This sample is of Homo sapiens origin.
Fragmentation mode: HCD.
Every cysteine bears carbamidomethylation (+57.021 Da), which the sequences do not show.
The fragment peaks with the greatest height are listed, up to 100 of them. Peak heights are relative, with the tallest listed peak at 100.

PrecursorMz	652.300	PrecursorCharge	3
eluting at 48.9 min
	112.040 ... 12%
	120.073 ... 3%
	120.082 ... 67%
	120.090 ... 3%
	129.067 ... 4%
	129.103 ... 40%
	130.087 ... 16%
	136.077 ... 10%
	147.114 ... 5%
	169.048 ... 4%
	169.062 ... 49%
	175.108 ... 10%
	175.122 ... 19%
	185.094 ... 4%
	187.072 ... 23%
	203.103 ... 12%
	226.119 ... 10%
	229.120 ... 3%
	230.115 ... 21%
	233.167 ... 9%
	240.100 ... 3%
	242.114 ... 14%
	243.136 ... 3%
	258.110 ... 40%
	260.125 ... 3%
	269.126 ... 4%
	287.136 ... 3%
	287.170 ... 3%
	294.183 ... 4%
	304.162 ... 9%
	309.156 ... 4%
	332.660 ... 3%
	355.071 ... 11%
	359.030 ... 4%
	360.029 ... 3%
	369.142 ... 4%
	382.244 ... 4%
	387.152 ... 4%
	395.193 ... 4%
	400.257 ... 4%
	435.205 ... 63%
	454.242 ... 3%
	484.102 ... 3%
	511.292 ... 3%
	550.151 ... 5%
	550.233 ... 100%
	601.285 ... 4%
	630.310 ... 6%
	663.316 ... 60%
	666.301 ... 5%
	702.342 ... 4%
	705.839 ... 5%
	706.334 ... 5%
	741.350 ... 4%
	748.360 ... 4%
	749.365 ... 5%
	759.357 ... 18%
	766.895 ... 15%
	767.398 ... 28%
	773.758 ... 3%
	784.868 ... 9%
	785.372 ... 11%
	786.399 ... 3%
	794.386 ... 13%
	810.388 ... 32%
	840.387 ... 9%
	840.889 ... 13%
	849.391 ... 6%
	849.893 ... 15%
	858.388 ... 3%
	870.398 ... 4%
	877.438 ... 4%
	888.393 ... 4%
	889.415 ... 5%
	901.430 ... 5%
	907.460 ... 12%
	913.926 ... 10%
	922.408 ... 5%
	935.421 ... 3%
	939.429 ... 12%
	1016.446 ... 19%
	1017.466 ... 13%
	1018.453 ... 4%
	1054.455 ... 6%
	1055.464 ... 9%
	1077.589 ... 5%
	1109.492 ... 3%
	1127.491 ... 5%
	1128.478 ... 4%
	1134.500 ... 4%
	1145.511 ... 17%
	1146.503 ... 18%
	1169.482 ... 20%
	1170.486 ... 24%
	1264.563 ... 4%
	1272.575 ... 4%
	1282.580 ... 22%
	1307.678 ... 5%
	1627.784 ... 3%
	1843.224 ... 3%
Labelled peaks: 120.082 immonium F | 129.067 int(GA) | 169.062 b_2-H2O | 175.122 y_1 | 187.072 b_2 | 229.120 int(LD) | 230.115 a_3 | 240.100 b_3-H2O | 258.110 b_3 | 287.136 y_2-NH3 | 287.170 int(GTK) | 304.162 y_2 | 369.142 b_4-H2O | 387.152 b_4 | 400.257 int(GTKL) | 435.205 y_3 | 550.233 y_4 | 663.316 y_5 | 705.839 y_11(2+) | 706.334 y_11(2+) iso1 | 784.868 y_13(2+) | 785.372 y_13(2+) iso1 | 786.399 b_8 | 810.388 y_6 | 840.387 y_14-H2O(2+) | 840.889 y_14-NH3(2+) | 849.391 y_14(2+) | 901.430 b_9 | 922.408 y_7-NH3 | 939.429 y_7 | 1016.446 b_10 | 1054.455 y_8 | 1127.491 b_11-H2O | 1128.478 b_11-NH3 | 1145.511 b_11 | 1169.482 y_9 | 1170.486 y_9 iso1 | 1264.563 y_10-H2O | 1282.580 y_10
Candidate peptides:
- [Acetyl]-SGAEGTKLDDEFLDMER, probability 0.99
Modifications: acetylation on the N-terminus; Molecular formula: C81H127N21O33S; Explained intensity: 61%; Bond coverage: 14 of 16; Taxon: Homo sapiens; Residues the ladder does not order: S1-G2, G5-T6